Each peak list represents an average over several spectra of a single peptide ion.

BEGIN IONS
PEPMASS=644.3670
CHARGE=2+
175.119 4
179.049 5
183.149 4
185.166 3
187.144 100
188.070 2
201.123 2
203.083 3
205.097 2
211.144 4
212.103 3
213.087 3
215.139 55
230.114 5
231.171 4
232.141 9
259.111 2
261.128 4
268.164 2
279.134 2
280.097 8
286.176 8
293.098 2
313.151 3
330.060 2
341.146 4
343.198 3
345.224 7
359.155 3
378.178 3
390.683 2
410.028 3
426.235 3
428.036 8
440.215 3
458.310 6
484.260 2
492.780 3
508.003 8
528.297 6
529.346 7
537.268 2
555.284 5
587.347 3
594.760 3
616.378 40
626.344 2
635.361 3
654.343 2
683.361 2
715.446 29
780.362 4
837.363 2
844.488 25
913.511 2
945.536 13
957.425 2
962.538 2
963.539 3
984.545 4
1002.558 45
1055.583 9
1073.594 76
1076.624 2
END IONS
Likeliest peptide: TLAGTEVSALLGR
Confidence in the match: confident
Chemical formula: C55H98N16O19
Calculated mass: 1286.7194 Da
Backbone bonds with an ion: 11 of 12
Protein match: ATP synthase subunit beta (atpD, P0ABB4)
Taxon: Escherichia coli
Matched peaks: 175.119 [y1], 187.144 [a2], 212.103 [int(AGT-H2O)], 215.139 [b2], 230.114 [int(AGT)], 232.141 [y2], 268.164 [b3-H2O], 286.176 [b3], 343.198 [b4], 345.224 [y3], 359.155 [int(AGTE)], 426.235 [b5-H2O], 458.310 [y4], 492.780 [y10-H2O(2+)], 528.297 [y11-H2O(2+)], 529.346 [y5], 616.378 [y6], 635.361 [precursor-H2O(2+)], 654.343 [b7-H2O], 715.446 [y7], 844.488 [y8], 945.536 [y9], 984.545 [y10-H2O], 1002.558 [y10], 1055.583 [y11-H2O], 1073.594 [y11]

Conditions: Derived from Escherichia coli. Dissociation method: HCD.